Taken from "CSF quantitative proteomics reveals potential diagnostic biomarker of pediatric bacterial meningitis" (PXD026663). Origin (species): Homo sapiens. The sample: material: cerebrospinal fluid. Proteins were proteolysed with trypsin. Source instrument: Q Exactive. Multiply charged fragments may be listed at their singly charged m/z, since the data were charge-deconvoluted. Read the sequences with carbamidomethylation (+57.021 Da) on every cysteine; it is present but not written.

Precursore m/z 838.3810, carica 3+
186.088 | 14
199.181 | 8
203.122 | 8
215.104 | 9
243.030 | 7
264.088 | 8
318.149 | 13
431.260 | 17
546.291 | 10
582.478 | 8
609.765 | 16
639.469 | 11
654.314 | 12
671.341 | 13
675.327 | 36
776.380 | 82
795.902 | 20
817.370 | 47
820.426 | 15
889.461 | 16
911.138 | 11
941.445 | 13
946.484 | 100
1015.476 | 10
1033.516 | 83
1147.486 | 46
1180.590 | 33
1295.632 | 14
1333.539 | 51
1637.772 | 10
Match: M[Oxidation]GIQHAYSENADFSGLTEDNGLK (almost certain, 99%)
Calculated monoisotopic mass: 2512.1176 Da
Share of listed intensity explained: 80%
Bonds covered: 13 of 22
Order not shown by the fragments: M1-I3, Q4-A6, S8-N10, N20-K23
Fragment annotation: 186.088 NA internal | 318.149 b3 | 431.260 y4 | 546.291 y5 | 609.765 b11++ | 654.314 b6 | 675.327 y6 | 776.380 y7 | 817.370 b7 | 889.461 y8 | 946.484 y9 | 1033.516 y10 | 1147.486 b10 | 1180.590 y11 | 1295.632 y12 | 1333.539 b12